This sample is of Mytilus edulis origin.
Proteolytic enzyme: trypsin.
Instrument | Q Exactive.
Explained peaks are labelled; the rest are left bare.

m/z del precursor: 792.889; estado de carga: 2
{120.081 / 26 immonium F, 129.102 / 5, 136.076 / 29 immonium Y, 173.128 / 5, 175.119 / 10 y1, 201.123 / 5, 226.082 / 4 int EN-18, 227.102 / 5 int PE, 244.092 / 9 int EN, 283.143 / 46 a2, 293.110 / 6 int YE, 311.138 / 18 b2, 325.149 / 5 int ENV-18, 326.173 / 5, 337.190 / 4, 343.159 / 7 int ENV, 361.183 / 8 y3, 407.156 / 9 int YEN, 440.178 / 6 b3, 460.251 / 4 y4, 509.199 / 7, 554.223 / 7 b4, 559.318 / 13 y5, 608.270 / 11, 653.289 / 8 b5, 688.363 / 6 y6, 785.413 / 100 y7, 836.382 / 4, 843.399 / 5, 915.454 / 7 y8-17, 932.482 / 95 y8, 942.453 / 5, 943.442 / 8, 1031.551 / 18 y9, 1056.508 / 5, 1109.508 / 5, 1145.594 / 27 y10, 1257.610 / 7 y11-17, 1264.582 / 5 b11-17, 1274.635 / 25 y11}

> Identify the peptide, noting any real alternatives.
  FYENVFPEVVGER [99%]

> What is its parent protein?
Uncharacterized protein (MEDL_47722, A0A8S3TN38), residues 625 to 637.

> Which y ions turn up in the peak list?
y1, y3, y4, y5, y6, y7, y8, y9, y10 and y11.